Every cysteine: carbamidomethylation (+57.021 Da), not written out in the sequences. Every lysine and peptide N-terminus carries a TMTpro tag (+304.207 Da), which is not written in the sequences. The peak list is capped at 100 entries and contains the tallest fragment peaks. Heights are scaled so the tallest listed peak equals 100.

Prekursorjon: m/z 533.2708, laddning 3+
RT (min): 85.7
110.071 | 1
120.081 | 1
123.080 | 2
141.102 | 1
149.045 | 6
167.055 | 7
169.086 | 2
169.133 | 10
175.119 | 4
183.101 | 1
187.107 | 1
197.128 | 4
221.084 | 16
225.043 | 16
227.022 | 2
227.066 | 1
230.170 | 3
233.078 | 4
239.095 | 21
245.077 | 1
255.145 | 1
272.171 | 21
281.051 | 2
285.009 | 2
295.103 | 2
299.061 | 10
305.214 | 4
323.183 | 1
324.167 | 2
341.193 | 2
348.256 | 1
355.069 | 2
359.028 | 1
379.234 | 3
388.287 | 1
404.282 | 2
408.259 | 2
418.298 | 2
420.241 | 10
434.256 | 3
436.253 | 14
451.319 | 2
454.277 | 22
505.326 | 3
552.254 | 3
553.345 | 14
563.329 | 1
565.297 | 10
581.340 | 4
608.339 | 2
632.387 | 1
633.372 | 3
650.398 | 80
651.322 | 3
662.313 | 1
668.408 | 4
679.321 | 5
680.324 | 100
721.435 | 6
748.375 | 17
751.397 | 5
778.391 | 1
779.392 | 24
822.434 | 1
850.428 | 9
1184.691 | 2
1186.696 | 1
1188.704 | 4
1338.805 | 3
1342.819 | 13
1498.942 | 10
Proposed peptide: MEDVAPVLS[+79.9663]PR (99%)
Mods: phosphorylation on S9 | Formula: C60[13C]7H114N15[15N]2O23PS | Precursor mass error: -0.1 ppm | Cleavages seen: 9 of 10 | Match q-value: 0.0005 | Taxon: Mus musculus | Neutral mass: 1596.791 Da
Labelled peaks: [(169.133, "internal PV-CO"), (175.119, "y1"), (197.128, "internal PV"), (227.066, "internal ED-H2O"), (245.077, "internal ED"), (255.145, "y2-NH3"), (272.171, "y2"), (305.214, "intact tag"), (341.193, "y3-H3PO4"), (408.259, "a1"), (436.253, "b1"), (454.277, "y4-H3PO4"), (552.254, "y4"), (553.345, "y5-H3PO4"), (565.297, "b2"), (650.398, "y6-H3PO4"), (651.322, "y5"), (662.313, "b3-H2O"), (680.324, "b3"), (721.435, "y7-H3PO4"), (748.375, "y6"), (751.397, "a4"), (779.392, "b4"), (822.434, "a5"), (850.428, "b5")]

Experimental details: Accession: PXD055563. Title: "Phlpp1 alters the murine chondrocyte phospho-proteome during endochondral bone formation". The sample was sourced from Mus musculus. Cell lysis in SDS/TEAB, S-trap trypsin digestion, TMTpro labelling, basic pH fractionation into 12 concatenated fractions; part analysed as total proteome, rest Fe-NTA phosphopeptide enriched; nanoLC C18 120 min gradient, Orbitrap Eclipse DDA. Experimental condition: material: chondrocytes; extract: phosphopeptide enriched (Fe-NTA); fraction: 02. Cleavage enzyme: trypsin.